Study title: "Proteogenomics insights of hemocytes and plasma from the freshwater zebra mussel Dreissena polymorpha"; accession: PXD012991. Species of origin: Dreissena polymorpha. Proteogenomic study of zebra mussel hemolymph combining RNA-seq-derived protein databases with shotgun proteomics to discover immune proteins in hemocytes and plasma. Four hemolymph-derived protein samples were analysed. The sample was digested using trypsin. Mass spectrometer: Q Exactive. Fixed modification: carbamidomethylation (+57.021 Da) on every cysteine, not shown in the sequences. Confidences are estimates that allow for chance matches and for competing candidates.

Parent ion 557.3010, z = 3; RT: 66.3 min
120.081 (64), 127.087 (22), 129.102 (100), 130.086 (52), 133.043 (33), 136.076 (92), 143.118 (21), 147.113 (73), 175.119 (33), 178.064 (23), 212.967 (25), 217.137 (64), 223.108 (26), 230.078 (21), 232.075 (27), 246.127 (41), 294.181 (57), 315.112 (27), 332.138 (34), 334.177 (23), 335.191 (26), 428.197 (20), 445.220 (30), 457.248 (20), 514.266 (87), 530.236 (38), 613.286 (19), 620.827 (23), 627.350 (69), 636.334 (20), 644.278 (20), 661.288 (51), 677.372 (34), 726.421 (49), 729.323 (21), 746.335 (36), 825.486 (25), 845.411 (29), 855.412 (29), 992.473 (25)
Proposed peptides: {"MIEKDEVVVIGYFK": "almost certain"}
Chemical formula: C78H124N16O22S; Precursor error: +0.9 ppm; Backbone bonds with an ion: 8 of 13; Protein: Protein disulfide-isomerase (DPMN_032325, A0A9D4M3R1); Protein's organism: Dreissena polymorpha; Neutral mass: 1668.881 Da; Order not fixed by the main ion series: M1-E6
Fragment ions:
imm(F): 120.081
y1-H2O: 129.102
y1-NH3: 130.086
imm(Y): 136.076
y1: 147.113
a2: 217.137
y2: 294.181
internal IGY: 334.177
y3: 457.248
y4: 514.266
y5: 627.350
y6: 726.421
b6: 746.335
y7: 825.486
b7: 845.411